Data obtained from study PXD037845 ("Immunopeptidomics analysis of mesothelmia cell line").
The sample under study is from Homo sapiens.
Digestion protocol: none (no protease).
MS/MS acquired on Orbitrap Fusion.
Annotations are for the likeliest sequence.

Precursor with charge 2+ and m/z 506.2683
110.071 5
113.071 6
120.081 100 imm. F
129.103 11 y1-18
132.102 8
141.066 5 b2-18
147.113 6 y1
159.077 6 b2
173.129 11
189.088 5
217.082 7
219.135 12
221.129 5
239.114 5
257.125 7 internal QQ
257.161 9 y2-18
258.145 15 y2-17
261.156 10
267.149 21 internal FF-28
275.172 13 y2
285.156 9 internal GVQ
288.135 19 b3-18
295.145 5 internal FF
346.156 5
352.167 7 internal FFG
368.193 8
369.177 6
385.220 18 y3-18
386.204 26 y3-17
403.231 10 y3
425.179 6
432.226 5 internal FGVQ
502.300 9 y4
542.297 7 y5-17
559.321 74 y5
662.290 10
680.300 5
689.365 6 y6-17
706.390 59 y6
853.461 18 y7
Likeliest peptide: GTFFGVQQK
Posterior probability: 99%
Modified residues: none
Formula: C47H70N12O13
Calculated mass: 1010.5185 Da
Bond coverage: 7 of 8
Protein: Helicase POLQ-like (HELQ, Q8TDG4)
Location: 779-787
Species: Homo sapiens